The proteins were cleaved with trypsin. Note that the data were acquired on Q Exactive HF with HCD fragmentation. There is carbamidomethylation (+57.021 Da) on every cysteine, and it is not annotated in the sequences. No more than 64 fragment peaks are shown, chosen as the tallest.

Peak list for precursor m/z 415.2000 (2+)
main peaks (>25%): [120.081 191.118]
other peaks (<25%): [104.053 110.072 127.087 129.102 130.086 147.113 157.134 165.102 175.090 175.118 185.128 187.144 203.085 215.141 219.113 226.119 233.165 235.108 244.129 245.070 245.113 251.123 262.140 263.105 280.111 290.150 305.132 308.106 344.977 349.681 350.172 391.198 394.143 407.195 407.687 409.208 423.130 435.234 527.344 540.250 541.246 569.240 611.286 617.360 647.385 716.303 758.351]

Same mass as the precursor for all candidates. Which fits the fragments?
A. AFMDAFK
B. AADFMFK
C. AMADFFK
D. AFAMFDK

D, that is, AFAMFDK. The b and y ions that match come to 4 for A, 2 for B, 3 for C and 8 for D.

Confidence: very high
Explained peaks:
104.053,immonium M
120.081,immonium F
129.102,y1-H2O
130.086,y1-NH3
147.113,y1
175.090,int AM-CO
191.118,a2
203.085,int AM
219.113,b2
235.108,int FD-CO
244.129,y2-H2O
245.113,y2-NH3
262.140,y2
263.105,int FD
290.150,b3
391.198,y3-H2O
394.143,int MFD
409.208,y3
540.250,y4
611.286,y5
758.351,y6